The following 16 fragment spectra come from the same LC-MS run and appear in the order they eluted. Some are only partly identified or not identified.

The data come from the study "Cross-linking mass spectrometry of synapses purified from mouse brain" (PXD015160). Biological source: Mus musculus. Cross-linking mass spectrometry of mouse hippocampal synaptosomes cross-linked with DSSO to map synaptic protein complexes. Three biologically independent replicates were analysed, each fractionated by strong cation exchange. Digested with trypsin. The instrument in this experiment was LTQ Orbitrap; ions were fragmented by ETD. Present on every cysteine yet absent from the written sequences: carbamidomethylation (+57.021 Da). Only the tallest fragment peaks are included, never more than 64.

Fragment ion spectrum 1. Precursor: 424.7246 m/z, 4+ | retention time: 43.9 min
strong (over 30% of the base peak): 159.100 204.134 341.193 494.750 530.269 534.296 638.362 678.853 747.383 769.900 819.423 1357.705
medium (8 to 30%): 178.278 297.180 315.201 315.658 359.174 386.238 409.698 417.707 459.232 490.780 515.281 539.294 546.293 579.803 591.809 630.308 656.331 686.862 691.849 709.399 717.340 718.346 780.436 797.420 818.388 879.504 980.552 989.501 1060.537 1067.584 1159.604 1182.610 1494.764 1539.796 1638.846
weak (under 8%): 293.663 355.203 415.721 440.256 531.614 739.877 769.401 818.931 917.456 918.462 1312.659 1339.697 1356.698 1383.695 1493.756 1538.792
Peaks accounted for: y2 (204.134); z11++ (494.750); z9++ (409.698); z11+H (989.501); z9 (818.388); z10++ (459.232); z17+++ (531.614); z10+H (918.462); z10 (917.456)
Leading candidate: STVGALYAVGGMDAAKGK (25%)

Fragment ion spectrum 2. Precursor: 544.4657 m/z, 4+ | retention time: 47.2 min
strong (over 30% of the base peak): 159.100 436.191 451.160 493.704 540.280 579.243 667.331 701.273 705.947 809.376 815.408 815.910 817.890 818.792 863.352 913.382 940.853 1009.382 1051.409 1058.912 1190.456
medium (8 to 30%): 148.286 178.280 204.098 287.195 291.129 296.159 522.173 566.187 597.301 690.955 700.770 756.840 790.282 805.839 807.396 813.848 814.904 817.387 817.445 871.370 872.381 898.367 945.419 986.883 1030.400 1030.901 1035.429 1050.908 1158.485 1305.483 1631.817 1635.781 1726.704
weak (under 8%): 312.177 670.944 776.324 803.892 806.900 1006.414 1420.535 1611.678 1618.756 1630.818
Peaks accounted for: no assignments
Leading candidate: no peptide assigned

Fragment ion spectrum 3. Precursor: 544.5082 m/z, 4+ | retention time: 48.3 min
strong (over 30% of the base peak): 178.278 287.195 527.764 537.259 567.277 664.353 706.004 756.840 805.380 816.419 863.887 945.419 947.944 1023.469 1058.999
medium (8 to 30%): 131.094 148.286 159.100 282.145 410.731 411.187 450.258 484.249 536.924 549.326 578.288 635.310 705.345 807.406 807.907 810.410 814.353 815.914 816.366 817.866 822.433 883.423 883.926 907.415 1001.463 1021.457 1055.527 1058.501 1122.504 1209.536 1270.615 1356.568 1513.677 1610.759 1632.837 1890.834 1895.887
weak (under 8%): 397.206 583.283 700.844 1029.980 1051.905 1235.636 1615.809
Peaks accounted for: no assignments
Leading candidate: unknown

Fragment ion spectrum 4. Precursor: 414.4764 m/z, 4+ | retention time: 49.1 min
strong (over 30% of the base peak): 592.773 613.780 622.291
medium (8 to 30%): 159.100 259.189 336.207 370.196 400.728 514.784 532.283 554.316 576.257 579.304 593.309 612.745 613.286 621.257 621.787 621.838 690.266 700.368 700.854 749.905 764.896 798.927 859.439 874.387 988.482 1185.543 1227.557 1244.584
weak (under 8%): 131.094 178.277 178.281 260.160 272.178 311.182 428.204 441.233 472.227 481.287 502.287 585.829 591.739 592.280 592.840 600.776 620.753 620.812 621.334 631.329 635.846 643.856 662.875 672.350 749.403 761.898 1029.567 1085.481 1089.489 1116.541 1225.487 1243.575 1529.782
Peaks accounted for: no assignments
Leading candidate: unidentified

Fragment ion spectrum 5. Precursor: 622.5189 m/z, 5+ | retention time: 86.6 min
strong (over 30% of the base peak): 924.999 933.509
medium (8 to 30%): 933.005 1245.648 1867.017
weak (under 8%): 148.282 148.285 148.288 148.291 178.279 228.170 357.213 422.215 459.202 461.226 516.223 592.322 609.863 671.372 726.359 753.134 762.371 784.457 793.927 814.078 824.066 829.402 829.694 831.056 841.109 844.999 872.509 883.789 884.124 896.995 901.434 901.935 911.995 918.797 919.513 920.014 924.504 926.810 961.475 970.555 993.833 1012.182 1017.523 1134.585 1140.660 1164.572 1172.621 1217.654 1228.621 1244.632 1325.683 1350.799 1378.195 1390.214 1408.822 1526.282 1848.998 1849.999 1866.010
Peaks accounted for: no assignments
Leading candidate: no peptide assigned

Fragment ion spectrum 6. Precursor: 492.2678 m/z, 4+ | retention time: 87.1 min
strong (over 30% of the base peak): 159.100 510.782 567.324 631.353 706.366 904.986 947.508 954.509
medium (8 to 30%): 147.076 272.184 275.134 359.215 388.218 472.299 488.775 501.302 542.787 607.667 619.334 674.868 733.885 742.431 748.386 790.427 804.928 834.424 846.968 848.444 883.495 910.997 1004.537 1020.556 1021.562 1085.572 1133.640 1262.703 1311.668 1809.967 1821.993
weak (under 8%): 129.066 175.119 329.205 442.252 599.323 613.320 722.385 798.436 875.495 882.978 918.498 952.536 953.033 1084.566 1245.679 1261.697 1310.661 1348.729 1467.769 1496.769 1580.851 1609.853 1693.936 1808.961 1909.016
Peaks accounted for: c8++ (510.782); z8 (947.508); c15++ (904.986); c10++ (631.353); z6 (706.366); z1 (159.100); c9++ (567.324); z15++ (910.997); c12++ (748.386); z14++ (846.968); z7 (834.424); z12++ (733.885); c11++ (674.868); z4 (472.299); z13++ (790.427); c13++ (804.928); c2 (275.134); z11+H (1311.668); c4 (501.302); z3 (359.215); c3 (388.218); c7 (883.495); c14++ (848.444); z5 (619.334); z9++ (542.787); c10 M+1 (1262.703); z2 (272.184); z9+H (1085.572); c9 (1133.640); c8 (1020.556); z15+H (1821.993); c1 (147.076); z15+++ (607.667); c7++ (442.252); c10 (1261.697); z14+H (1693.936); z12+H (1467.769); z13+H (1580.851); c5++ (329.205); z11 (1310.661); z9 (1084.566); c11 (1348.729); y6 (722.385); y1 (175.119); c15 (1808.961)
Leading candidate: EQLLREPHLQSM(+15.99)LSLR (99%)

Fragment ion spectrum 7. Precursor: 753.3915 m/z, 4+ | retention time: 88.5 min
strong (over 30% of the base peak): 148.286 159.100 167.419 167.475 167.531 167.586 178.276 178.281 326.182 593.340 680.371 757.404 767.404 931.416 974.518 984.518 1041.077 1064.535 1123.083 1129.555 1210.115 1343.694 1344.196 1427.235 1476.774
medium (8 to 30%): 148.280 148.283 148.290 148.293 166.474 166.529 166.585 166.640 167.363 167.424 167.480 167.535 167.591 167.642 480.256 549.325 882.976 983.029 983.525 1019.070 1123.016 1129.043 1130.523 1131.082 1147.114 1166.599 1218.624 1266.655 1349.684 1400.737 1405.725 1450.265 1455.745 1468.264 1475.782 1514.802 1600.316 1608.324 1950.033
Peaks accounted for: c8 (767.404); z25++ M+1 (1344.196); c27++ (1427.235); c6 (593.340); z20++ (1123.083); c3 (326.182); z22++ (1210.115); z1 (159.100); z17++ (974.518); c11 (1064.535); z25++ (1343.694); c20++ (1041.077); c7 (680.371); z8 (931.416); z13++ (757.404); z21++ (1166.599); z23++ (1266.655); c5 (480.256); z13+H (1514.802); c22++ (1147.114)
Leading candidate: NPPGPISSEPASPLHTIVIRDPDAAM(+15.99)RR (90%)

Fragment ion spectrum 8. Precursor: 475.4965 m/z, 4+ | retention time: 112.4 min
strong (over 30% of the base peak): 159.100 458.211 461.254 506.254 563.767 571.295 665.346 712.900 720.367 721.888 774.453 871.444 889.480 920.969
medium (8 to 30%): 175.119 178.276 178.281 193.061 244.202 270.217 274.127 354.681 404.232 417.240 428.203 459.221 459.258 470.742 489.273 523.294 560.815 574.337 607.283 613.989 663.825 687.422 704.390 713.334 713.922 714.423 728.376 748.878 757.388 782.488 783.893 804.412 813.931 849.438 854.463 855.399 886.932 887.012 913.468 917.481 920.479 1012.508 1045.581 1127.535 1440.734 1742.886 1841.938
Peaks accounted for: no assignments
Leading candidate: not identified

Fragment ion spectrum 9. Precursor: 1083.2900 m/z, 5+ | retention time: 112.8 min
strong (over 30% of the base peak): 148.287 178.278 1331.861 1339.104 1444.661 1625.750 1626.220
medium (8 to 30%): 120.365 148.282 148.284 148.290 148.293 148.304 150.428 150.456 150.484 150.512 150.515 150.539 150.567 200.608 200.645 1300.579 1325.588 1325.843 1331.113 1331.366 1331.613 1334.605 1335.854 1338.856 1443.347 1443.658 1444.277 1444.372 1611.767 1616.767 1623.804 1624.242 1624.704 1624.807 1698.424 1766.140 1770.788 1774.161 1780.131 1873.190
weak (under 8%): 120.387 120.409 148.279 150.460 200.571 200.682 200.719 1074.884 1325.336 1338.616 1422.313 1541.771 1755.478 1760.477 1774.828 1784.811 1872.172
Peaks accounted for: no assignments
Leading candidate: none found

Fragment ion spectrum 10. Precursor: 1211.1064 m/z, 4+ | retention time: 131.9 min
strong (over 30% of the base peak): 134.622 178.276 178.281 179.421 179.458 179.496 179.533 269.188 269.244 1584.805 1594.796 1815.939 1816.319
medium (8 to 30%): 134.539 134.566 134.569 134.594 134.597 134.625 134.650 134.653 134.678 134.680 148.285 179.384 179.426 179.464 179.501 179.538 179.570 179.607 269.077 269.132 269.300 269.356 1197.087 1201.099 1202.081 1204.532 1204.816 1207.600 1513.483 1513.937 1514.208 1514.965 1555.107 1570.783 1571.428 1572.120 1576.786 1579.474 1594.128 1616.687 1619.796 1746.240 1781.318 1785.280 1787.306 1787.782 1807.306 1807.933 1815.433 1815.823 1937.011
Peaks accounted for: no assignments
Leading candidate: unidentified

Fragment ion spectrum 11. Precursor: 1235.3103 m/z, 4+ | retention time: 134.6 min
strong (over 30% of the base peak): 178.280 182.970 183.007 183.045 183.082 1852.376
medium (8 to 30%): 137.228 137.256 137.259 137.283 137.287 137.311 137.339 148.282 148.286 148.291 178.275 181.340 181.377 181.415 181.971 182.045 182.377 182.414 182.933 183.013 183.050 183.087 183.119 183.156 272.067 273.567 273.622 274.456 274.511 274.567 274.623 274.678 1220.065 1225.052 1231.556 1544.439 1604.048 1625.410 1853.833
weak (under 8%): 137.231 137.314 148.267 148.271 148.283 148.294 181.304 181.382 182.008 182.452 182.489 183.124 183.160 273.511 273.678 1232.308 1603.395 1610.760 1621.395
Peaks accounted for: no assignments
Leading candidate: unassigned

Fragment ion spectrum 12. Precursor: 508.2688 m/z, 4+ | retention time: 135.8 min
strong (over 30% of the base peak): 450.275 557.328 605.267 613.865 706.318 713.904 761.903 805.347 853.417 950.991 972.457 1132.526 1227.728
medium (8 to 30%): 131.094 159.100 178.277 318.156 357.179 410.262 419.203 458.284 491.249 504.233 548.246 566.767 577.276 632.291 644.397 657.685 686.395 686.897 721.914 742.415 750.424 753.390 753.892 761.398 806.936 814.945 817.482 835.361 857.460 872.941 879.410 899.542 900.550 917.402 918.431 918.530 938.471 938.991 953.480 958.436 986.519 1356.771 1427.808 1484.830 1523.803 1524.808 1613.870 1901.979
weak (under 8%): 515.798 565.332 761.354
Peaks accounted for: c5 (605.267); z13++ (713.904); c17++ (950.991); c3 (419.203); z15++ (806.936); c4 (548.246); z14++ (742.415); z13+H (1427.808); z1 (131.094); z15+H (1613.870); z14+H (1484.830)
Leading candidate: NTWEGEIGQPKLSTVDKK (55%)

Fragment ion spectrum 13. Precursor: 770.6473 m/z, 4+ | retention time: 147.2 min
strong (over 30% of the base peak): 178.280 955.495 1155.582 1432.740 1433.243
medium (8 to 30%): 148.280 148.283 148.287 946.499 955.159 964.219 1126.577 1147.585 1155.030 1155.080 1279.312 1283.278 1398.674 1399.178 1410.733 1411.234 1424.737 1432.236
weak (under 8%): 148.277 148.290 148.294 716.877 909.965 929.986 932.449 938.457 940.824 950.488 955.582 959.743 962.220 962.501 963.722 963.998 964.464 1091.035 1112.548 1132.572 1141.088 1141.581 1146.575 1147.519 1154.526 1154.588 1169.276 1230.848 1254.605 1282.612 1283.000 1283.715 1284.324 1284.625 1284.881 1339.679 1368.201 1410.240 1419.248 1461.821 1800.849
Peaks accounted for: no assignments
Leading candidate: none found

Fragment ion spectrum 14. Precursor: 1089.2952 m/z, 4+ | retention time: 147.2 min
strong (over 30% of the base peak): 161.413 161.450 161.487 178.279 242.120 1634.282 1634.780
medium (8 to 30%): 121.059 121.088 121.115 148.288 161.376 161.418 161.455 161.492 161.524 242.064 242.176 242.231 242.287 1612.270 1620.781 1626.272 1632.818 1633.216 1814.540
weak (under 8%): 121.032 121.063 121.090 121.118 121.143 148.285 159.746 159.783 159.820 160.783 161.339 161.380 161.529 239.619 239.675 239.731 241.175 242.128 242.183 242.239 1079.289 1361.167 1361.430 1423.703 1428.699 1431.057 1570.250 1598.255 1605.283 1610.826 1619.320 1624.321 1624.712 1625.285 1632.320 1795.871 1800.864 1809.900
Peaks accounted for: no assignments
Leading candidate: none found

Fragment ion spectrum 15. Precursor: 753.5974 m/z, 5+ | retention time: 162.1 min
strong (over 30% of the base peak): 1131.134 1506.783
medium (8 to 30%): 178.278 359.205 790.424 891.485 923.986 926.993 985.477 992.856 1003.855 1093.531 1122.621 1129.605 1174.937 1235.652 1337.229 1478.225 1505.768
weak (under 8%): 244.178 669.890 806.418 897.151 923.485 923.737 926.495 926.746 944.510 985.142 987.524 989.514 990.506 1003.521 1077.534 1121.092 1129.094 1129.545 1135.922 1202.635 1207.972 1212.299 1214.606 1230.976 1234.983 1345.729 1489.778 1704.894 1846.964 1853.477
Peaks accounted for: z3 (359.205); c7 (790.424); c27++ (1478.225); z2 (244.178); c9 (990.506); z33+++ (1230.976); c10 (1077.534); z12++ (669.890); c33+++ (1212.299)
Leading candidate: GSIMLDREASSLPQLVEM(+15.99)IADHQIETGLLKPDLK (70%); else GSIM(+15.99)LDREASSLPQLVEMIADHQIETGLLKPDLK (15%)
Positional isomers that this scan does not fully resolve.

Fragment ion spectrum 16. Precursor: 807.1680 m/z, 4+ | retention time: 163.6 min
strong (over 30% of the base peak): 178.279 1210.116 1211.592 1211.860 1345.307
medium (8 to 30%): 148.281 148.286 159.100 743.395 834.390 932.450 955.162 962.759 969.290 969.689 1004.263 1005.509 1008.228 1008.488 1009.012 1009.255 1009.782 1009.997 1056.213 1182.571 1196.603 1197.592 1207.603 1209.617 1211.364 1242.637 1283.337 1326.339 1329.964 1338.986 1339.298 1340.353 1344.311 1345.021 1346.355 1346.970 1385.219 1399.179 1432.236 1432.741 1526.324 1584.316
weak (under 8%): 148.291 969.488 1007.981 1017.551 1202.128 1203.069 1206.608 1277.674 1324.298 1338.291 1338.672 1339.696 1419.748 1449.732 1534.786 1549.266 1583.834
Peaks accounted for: no assignments
Leading candidate: unidentified